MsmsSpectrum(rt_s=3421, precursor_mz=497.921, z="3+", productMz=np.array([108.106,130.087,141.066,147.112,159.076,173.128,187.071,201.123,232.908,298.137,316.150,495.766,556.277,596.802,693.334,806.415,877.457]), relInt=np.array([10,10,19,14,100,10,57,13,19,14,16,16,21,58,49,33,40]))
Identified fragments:
130.09: y1-NH3
147.11: y1
159.08: a2
173.13: internal-LS-CO
187.07: b2
201.12: internal-LS
298.14: internal-LSD-H2O
316.15: internal-LSD
495.77: y8^2
556.28: y4
596.80: y10^2
693.33: y5
806.42: y6
877.46: y7
Possible sequences:
  DALSDLAIHFFDK (very strong)
Modifications: none
Elemental formula: C69H102N16O21
Share of listed intensity explained: 90%
Cleavages seen: 8 of 12
Protein's organism: Nezara viridula
Precursor neutral mass: 1490.741 Da

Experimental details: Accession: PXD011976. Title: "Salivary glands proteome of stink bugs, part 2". The sample comes from Nezara viridula. The sample: material: salivary glands; sex and stage: mature female; extract: soluble protein extract, trypsin digest. Digestion of the proteins employed trypsin. Tandem mass spectra were obtained on Q Exactive Plus.